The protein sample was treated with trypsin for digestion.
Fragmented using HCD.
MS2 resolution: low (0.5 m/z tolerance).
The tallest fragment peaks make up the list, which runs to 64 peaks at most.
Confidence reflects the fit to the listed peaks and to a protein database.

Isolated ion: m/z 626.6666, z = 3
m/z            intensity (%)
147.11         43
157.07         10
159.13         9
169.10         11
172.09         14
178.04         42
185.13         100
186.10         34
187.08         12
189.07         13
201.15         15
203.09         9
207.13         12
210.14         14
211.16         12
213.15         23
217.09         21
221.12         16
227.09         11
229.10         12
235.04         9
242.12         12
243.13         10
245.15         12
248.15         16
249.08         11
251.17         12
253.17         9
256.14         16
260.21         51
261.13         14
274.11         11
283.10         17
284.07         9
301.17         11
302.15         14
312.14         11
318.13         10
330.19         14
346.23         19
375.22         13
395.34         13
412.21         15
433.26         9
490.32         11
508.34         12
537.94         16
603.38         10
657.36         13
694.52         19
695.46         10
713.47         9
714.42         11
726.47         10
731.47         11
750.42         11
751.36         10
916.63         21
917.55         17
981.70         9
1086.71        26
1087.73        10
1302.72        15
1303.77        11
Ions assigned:
147.11 → y_1 +K
260.21 → y_2 +L
375.22 → y_3 +D
490.32 → y_4 +D
603.38 → y_5 +L
302.15 → y_5^2
731.47 → y_6 +Q
916.63 → y_7 +K[+57.0215]
1086.71 → y_9 +GL
1302.72 → y_11 +SE
213.15 → b_2 +VL
714.42 → y_6-NH3
185.13 → a_2
1087.73 → y_9 M+1
1303.77 → y_11 M+1
Proposed sequence: VLDTFSEGLK[+57.0215]QLDDLK
Probability: 0.85
Lower-ranked matches: none close
Modifications: carbamidomethylation on K10
Formula: C83H136N20O29
Calculated mass: 1876.9782 Da
Bonds covered: 10 of 15
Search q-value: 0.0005
Neutral mass: 1876.978 Da
Order not shown by the fragments: V1-L2, D3-F5, S6-E7, G8-L9